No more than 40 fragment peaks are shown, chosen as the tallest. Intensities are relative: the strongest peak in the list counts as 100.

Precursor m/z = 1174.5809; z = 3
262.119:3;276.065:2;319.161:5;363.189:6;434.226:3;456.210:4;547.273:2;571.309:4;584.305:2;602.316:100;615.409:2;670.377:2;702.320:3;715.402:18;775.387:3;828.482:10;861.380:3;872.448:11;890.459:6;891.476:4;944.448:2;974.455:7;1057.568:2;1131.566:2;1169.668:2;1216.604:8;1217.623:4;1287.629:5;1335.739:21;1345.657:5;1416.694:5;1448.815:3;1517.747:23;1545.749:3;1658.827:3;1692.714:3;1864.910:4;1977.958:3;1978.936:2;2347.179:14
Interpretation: LAN(deam)GTIVGYPGATAYEGNILEAEC(cam)DILIPAASEK
ID confidence: 80%
Measured neutral mass: 3520.721 Da
Fragment ions: 276.065 is int C(cam)D, 363.189 is y3, 434.226 is y4, 456.210 is int PAASE, 571.309 is b6, 584.305 is y6-H2O, 602.316 is y6, 670.377 is b7, 715.402 is y7, 828.482 is y8, 872.448 is b9-H2O, 890.459 is b9, 1216.604 is b13, 1345.657 is y12, 1416.694 is y13, 1545.749 is y14, 1658.827 is y15

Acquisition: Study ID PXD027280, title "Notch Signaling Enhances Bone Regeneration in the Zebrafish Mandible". The sample was taken from Danio rerio. Sample conditions: material: regenerating mandible tissue. Peptides were produced with trypsin as the protease. Spectra were acquired on Q Exactive HF. Fragment m/z values are singly charged equivalents where a charge could be assigned, and as recorded otherwise.